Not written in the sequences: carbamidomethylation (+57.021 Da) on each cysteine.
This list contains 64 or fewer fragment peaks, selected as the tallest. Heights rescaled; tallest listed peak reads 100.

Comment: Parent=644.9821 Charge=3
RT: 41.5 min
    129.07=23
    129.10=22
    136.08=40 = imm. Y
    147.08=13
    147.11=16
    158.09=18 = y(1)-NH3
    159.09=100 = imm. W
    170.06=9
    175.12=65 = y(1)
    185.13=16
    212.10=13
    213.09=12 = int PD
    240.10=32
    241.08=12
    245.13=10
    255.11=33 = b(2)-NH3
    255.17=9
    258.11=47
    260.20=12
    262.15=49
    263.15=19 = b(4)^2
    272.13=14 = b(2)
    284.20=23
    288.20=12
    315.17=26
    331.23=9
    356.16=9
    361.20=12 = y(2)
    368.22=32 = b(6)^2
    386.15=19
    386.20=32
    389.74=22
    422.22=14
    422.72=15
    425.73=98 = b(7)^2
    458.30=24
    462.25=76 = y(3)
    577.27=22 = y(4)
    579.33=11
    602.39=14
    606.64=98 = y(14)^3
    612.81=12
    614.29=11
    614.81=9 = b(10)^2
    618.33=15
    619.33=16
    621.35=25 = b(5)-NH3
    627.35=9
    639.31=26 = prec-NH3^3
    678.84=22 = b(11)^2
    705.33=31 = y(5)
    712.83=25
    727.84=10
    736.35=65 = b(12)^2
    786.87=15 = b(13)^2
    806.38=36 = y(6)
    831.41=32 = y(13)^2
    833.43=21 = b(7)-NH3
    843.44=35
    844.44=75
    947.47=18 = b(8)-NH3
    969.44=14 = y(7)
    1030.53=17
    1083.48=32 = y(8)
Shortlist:
  DRPRLPDNYTQDTWR (prob. 0.99)
Molecular formula: C83H125N27O27
Theoretical neutral mass: 1931.9238 Da
Mass error: +0.3 ppm
Matched intensity: 57%
Bond coverage: 12 of 14
Protein match: Cullin-4A (CUL4A, Q13619)
Species: Homo sapiens
Order not shown by the fragments: P3-R4, L5-P6

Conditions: Species sampled: Homo sapiens. Recorded for this sample: clinical group: histologically normal; time: fetal; material: ovary; extract: basic reversed-phase peptide fractionation; method: basic reversed-phase fractionation, LTQ Orbitrap Elite; fraction: 02. Proteins were proteolysed with trypsin. Peptide fragmentation: HCD.